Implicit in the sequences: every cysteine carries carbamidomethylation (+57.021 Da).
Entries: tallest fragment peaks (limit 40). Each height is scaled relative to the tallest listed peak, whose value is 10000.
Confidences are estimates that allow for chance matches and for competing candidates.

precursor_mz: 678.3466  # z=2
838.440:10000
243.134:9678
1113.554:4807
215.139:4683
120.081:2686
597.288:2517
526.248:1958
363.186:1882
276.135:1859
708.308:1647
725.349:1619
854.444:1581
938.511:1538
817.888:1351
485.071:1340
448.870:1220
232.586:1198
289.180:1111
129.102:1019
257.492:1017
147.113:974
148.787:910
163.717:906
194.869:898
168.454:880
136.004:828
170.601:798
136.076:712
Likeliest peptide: IEFQLQAYTDK (0.99)
Mods: none
Molecular formula: C62H94N14O20
Monoisotopic mass: 1354.6769 Da
Precursor error: +1.3 ppm
Matched intensity: 75%
Bonds covered: 7 of 10
From protein: Matrilin-3 (MATN3, O15232)
Species: Homo sapiens
Precursor neutral mass: 1354.679 Da
Stretches of unproven order: I1-E2, F3-Q4, T9-D10
Fragment ions: y1+ = 147.113, y3+ = 363.186, y4+ = 526.248, y5+ = 597.288, y6+ = 725.349, y7+ = 838.440, y9+ = 1113.554, b2+ = 243.134, y1-H2O+ = 129.102, y6-NH3+ = 708.308, a2+ = 215.139, internal-FQ = 276.135, immonium F = 120.081, immonium Y = 136.076

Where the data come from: The sample analysed here came from Homo sapiens. The protein sample was treated with trypsin for digestion. These are HCD spectra.